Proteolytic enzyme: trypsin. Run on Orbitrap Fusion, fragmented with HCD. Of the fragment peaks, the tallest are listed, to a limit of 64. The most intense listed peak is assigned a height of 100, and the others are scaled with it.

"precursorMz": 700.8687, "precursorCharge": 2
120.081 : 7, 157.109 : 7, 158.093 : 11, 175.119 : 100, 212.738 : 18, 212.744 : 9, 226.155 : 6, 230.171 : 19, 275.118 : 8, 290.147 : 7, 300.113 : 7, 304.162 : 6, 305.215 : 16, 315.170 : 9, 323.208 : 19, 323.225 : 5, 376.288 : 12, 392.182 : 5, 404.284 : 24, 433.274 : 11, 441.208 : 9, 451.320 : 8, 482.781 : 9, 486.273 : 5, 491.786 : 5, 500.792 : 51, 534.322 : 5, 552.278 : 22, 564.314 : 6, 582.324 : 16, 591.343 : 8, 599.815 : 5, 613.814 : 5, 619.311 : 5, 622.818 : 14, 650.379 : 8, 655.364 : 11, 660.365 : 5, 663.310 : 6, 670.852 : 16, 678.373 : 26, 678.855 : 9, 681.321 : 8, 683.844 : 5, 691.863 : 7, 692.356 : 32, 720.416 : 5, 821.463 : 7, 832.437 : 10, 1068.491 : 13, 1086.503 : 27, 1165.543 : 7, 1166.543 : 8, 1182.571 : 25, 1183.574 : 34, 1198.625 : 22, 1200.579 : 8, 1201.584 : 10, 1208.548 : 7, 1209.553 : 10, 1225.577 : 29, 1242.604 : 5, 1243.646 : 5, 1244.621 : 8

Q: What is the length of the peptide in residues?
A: 8 residues long.

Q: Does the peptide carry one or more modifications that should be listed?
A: Reportable modification: yes; a TMTpro tag on the N-terminus and carbamidomethylation on C2.

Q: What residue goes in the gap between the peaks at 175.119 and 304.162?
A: Subtraction gives 129.043, which matches the residue mass of glutamate (E) (129.043).

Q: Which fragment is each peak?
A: 175.12 = y1; 304.16 = y2; 552.28 = y4; 681.32 = y5; 404.28 = b1; 564.31 = b2; 720.42 = b3; 613.81 = b7^2+; 157.11 = y1-18; 158.09 = y1-17; 663.31 = y5-18; 832.44 = b4-17; 376.29 = a1; 691.86 = prec-18^2+; 692.36 = prec-17^2+; 120.08 = imm F; 305.22 = whole tag

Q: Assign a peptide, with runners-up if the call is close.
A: [+304.2071]-VC[+57.0215]REFTER
Estimated confidence: 0.98
Lower-ranked matches: none in contention

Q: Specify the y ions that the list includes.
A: y1, y2, y4 and y5.

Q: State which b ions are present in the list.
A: b1, b2, b3 and b7.

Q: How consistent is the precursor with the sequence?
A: Theory gives m/z 700.8674; the error is then +1.8 ppm.

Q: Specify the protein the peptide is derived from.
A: Ubiquitin carboxyl-terminal hydrolase isozyme L1 (Uchl1, Q00981), residues 200 to 207.